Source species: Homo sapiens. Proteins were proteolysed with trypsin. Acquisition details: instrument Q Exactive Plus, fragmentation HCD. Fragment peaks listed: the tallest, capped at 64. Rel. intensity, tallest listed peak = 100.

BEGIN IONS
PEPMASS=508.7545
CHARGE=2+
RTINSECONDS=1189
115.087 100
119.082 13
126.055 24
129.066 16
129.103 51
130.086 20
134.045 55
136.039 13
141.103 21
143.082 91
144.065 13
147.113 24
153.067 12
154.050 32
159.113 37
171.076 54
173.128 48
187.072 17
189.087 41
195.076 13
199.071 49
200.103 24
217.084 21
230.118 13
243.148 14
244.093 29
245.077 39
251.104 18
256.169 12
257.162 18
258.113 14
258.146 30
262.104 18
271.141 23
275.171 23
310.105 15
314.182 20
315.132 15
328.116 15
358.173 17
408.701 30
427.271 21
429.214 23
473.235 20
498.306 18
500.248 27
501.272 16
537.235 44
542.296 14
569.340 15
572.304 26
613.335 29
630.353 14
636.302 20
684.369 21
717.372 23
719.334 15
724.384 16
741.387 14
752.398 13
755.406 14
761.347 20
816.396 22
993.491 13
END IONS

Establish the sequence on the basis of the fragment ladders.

The precursor at m/z 508.7545, charge 2+, has a neutral mass of 1015.494 Da.

y-ion ladder, read starting at the C-terminus, from H2O plus a proton (19.018):
y1 134.045: +115.027 = D
y2 262.104: +128.059 = Q
y ion 761.347: +499.243 = a gap of unknown composition
The whole peptide (MH+) lies 255.15 above the last y ion, matching a gap consistent with R + V

b ladder, read from the N-terminal end, beginning with a proton (1.007):
b2 143.082: +142.075 = maybe A + A
b3 256.169: +113.087 = L/I
b ion 498.306: +242.137 = a gap consistent with E + L/I, or K + N
b ion 569.340: +71.034 = A
b ion 684.369: +115.029 = D
b ion 755.406: +71.037 = A
Subtract the last b ion from the whole peptide (MH+, less water): 243.09 = a gap consistent with D + Q, or E + N, or G + W

Reading, N- to C-terminus: <142.075>L<242.137>ADAQD (unresolved stretches are given as masses). I and L are not distinguished.

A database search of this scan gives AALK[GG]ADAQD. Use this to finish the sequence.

Gap 142.075 -> AA (142.074)
Gap 242.137 -> K[GG] (242.138)
Its calculated mass is 1015.493 Da, and the precursor gives 1015.494.

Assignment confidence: 0.99
Matched peaks:
| m/z | ion |
|---|---|
| 115.087 | a2+ |
| 134.045 | y1+ |
| 143.082 | b2+ |
| 244.093 | y2-H2O+ |
| 245.077 | y2-NH3+ |
| 256.169 | b3+ |
| 262.104 | y2+ |
| 315.132 | y3-H2O+ |
| 473.235 | y8++ |
| 498.306 | b4+ |
| 500.248 | int. K[GG]ADA |
| 542.296 | int. LK[GG]AD |
| 569.340 | b5+ |
| 684.369 | b6+ |
| 755.406 | b7+ |
| 761.347 | y6+ |